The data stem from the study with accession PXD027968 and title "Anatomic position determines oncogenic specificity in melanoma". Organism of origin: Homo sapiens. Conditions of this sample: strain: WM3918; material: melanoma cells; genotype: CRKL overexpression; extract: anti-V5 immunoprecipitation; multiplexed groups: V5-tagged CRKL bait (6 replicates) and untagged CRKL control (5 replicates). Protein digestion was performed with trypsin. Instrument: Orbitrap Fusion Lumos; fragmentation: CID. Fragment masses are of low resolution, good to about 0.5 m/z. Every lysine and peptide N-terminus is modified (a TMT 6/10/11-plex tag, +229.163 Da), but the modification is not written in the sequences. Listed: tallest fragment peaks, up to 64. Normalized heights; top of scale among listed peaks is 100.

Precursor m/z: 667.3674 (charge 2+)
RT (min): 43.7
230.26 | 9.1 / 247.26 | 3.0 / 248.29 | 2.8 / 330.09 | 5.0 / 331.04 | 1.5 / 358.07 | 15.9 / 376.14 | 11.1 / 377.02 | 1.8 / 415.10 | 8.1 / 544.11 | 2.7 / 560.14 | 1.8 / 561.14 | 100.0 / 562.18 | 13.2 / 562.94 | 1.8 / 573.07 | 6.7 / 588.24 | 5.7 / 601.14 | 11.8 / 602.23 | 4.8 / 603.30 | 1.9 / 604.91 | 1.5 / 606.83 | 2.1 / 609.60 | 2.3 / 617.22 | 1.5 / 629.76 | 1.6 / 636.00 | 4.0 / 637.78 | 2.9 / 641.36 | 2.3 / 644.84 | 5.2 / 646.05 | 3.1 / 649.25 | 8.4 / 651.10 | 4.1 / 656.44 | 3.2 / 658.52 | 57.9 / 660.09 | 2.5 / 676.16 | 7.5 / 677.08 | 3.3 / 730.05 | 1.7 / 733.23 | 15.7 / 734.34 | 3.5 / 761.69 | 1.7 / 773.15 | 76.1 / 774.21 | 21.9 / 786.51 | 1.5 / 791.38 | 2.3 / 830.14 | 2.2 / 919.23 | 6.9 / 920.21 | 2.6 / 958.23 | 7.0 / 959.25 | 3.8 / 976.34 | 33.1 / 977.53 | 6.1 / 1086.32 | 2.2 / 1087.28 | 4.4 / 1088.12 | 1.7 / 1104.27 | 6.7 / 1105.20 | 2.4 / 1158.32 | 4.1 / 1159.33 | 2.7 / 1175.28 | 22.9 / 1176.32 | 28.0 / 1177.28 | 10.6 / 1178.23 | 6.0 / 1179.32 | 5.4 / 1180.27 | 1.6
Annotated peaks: 330.09 (a1); 358.07 (b1); 376.14 (y1); 377.02 (y1 13C); 415.10 (b2); 544.11 (y3-17); 561.14 (y3); 562.18 (y3 13C); 601.14 (b3); 602.23 (b3 13C); 658.52 (precursor-18^2+); 676.16 (y4); 677.08 (y4 13C); 733.23 (y5); 734.34 (y5 13C); 773.15 (b5); 774.21 (b5 13C); 830.14 (b6); 919.23 (y6); 920.21 (y6 13C); 958.23 (b7); 976.34 (y7); 977.53 (y7 13C)
ID: QGWGDGQK
Reliability: confident
Also possible: -
Molecular formula: C53[13C]8H94N14[15N]2O17
Calculated monoisotopic mass: 1332.7192 Da
Precursor mass error: +0.8 ppm
Explained intensity: 69%
Observed mass: 1332.720 Da
Order not shown by the fragments: none